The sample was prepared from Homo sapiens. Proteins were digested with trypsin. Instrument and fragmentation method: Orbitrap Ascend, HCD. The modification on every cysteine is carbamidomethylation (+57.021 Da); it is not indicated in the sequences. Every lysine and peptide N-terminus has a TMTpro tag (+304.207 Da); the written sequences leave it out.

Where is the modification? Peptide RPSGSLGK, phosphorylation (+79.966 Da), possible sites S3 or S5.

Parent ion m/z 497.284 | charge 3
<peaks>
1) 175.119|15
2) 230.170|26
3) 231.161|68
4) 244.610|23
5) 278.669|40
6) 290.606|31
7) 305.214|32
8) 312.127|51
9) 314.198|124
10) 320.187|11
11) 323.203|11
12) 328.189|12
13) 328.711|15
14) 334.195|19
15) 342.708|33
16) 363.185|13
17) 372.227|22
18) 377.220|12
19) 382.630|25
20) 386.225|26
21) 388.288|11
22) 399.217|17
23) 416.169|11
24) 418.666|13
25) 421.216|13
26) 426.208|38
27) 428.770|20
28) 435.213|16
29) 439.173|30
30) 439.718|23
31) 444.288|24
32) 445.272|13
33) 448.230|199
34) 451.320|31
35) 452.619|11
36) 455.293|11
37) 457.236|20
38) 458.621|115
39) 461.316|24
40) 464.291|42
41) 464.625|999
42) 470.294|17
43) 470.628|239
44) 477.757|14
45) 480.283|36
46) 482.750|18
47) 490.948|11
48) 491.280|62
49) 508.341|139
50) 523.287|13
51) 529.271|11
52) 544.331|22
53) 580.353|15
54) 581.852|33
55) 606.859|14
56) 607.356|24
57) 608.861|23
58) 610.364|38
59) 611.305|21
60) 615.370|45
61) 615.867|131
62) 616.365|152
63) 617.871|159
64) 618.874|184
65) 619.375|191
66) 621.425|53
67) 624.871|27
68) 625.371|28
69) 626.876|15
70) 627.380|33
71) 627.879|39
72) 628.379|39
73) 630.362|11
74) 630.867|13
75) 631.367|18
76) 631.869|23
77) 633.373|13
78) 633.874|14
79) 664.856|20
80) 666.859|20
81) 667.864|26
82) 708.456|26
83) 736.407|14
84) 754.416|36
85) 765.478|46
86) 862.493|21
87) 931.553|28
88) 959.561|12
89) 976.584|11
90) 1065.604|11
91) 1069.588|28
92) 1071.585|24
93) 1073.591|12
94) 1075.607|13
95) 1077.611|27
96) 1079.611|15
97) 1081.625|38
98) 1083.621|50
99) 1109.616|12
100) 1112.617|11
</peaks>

Modification site S3, peptide RPS(+79.97)GSLGK. With the modification on S3 there is a fit to b_3 2+ at 363.185, y_4 at 708.456 and y_5 at 765.478; with it on S5 there is not.

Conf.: very strong, 99%
Matched peaks: 231.161 -> b_1 2+; 305.214 -> tag ion; 314.198 -> b_3-H3PO4 2+; 342.708 -> b_4-H3PO4 2+; 363.185 -> b_3 2+; 386.225 -> b_5-H3PO4 2+; 426.208 -> b_5-H2O 2+; 435.213 -> b_5 2+; 451.320 -> y_1; 461.316 -> b_1; 464.625 -> p-H3PO4 3+; 482.750 -> b_6-H2O 2+; 491.280 -> p-H2O 3+; 508.341 -> y_2; 621.425 -> y_3; 708.456 -> y_4; 765.478 -> y_5; 931.553 -> y_7-H3PO4